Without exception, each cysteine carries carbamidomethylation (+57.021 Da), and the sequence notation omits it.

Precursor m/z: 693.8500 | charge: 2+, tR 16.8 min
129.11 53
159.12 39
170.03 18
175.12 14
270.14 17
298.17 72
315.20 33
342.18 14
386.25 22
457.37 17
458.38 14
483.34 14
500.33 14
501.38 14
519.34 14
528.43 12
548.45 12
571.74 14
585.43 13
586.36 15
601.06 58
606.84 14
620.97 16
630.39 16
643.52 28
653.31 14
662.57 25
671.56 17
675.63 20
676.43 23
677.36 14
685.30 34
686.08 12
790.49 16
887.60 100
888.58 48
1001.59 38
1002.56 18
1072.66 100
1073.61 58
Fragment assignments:
* 586.36 = y6
* 643.52 = y7
* 790.49 = y8
* 887.60 = y9
* 1001.59 = y10
* 501.38 = y10++
* 1072.66 = y11
* 601.06 = y12++
* 315.20 = b2
* 386.25 = b3
* 500.33 = b4
* 585.43 = b11++
* 620.97 = b12++
* 129.11 = y1-H2O
* 298.17 = b2-NH3
* 483.34 = b4-NH3
* 685.30 = p-H2O++
* 888.58 = y9 isotope
* 1002.56 = y10 isotope
* 1073.61 = y11 isotope
First choice: WKANPFGGSSHAK
Posterior probability: 0.99
Alternative assignments: none close
Mods: none; Formula: C63H91N19O17; Calculated monoisotopic mass: 1385.6840 Da; Error: +1.0 ppm; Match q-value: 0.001; Measured neutral mass: 1385.685 Da; Residues the ladder does not order: G8-H11

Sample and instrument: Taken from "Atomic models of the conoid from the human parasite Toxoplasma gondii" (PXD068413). Sample organism: Toxoplasma gondii. Proteolysis was carried out with trypsin. The spectra were recorded on Orbitrap Eclipse. Expect fragment mass errors of up to 0.5 m/z.